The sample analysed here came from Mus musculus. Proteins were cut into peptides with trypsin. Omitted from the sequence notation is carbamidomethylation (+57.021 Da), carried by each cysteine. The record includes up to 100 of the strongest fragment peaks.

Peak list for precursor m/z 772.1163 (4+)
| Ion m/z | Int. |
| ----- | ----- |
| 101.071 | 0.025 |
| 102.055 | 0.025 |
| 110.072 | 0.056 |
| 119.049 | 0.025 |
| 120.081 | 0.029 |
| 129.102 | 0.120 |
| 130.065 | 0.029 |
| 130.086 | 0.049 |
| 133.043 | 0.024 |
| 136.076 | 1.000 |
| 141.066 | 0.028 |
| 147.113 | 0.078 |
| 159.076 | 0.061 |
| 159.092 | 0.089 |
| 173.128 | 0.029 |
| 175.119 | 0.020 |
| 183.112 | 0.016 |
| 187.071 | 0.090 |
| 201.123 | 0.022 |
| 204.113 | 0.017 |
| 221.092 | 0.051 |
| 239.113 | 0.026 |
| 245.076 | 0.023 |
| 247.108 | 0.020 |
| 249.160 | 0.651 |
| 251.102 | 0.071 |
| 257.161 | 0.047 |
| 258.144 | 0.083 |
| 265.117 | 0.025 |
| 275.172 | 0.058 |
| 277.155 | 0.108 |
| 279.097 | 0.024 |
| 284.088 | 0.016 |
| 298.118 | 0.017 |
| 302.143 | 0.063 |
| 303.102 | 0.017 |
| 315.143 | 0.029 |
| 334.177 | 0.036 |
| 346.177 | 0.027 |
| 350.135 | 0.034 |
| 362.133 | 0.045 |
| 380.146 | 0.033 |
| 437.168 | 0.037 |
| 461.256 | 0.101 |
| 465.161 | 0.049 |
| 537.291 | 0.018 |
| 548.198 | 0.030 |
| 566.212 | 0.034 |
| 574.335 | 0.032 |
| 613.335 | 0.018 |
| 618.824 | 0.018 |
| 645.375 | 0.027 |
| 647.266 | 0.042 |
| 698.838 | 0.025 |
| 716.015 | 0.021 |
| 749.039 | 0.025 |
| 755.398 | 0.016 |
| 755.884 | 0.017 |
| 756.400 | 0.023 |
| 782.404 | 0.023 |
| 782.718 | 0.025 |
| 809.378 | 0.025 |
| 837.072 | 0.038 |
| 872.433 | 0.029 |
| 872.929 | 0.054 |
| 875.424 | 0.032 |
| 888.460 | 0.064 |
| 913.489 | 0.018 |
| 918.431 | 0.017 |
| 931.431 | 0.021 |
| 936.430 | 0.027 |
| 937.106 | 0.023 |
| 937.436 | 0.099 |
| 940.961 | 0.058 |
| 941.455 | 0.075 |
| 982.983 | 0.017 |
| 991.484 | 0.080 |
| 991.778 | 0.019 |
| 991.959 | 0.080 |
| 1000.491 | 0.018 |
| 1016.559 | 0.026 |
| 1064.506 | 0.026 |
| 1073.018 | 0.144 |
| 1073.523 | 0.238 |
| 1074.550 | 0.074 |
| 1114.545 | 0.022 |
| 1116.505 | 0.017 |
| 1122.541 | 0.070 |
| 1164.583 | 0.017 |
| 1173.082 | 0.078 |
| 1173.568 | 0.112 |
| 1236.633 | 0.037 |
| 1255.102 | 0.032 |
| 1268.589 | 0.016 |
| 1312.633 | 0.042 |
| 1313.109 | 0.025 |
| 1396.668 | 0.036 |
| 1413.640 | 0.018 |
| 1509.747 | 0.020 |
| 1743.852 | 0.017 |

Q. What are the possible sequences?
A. LYGEDYTVYTHSFLCYGKDQALWQK
Reliability: 0.99

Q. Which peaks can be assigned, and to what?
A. Q immonium = 101.071 | E immonium = 102.055 | H immonium = 110.072 | F immonium = 120.081 | y1-H2O+ = 129.102 | y1-NH3+ = 130.086 | C(cam) immonium = 133.043 | Y immonium = 136.076 | y1+ = 147.113 | internal GE-CO = 159.076 | W immonium = 159.092 | internal TV-CO = 173.128 | internal TV-H2O = 183.112 | internal GE = 187.071 | internal TV = 201.123 | internal YG = 221.092 | internal TH = 239.113 | internal ED = 245.076 | internal YT-H2O = 247.108 | a2+ = 249.160 | internal DY-CO = 251.102 | y2-H2O+ = 257.161 | y2-NH3+ = 258.144 | internal YT = 265.117 | y2+ = 275.172 | b2+ = 277.155 | internal DY = 279.097 | b3+ = 334.177 | internal YGE = 350.135 | internal DYT-H2O = 362.133 | internal DYT = 380.146 | y3+ = 461.256 | internal YGED = 465.161 | y9++ = 537.291 | y4+ = 574.335 | y10++ = 618.824 | y5+ = 645.375 | y11++ = 698.838 | y6-NH3+ = 756.400 | y14++ = 872.433 | y14++ isotope = 872.929 | y7+ = 888.460 | y23+++ = 937.106 | y15++ = 940.961 | y15++ isotope = 941.455 | y16-NH3++ = 982.983 | y16++ = 991.484 | y8+ = 1016.559 | y17-NH3++ = 1064.506 | y17++ = 1073.018 | y17++ isotope = 1073.523 | y18++ = 1122.541 | y19++ = 1173.082 | y10+ = 1236.633 | b22++ = 1313.109 | y11+ = 1396.668 | y12+ = 1509.747 | y14+ = 1743.852